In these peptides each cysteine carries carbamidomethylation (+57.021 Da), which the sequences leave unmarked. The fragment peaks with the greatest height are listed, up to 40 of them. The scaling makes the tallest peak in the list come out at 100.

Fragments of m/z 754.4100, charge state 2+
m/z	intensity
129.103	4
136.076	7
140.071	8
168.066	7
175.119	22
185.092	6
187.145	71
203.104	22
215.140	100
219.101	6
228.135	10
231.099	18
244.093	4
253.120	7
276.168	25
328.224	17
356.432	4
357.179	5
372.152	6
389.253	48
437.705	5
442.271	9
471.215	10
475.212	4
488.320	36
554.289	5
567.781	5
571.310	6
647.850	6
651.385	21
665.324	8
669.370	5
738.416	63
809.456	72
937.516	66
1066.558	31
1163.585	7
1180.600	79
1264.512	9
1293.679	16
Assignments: {"y1 +R": 175.119, "y2 +T": 276.168, "y3 +L": 389.253, "y4 +V": 488.320, "y5 +Y": 651.385, "y6 +S": 738.416, "y7 +A": 809.456, "y8 +Q": 937.516, "y9 +E": 1066.558, "y10 +N": 1180.600, "y11 +I": 1293.679, "b2 +TL": 215.140, "b3 +I": 328.224, "b4 +N": 442.271, "b5 +E": 571.310, "y10-17": 1163.585, "b5-17": 554.289, "a2": 187.145, "internal IN": 228.135, "internal NE": 244.093, "internal INE": 357.179, "internal NEQ": 372.152, "imm(Y)": 136.076}
Suggested sequence: TLINEQASYVLTR [99%]
Modifications: none | Theoretical neutral mass: 1506.8042 Da | Error: +0.8 ppm | Backbone bonds with an ion: 11 of 12 | From protein: Conserved oligomeric Golgi complex subunit 6 (COG6, Q9Y2V7) | Taxon: Homo sapiens | Precursor neutral mass: 1506.805 Da

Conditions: The sample material stems from Homo sapiens. Tandem mass spectra were obtained by HCD.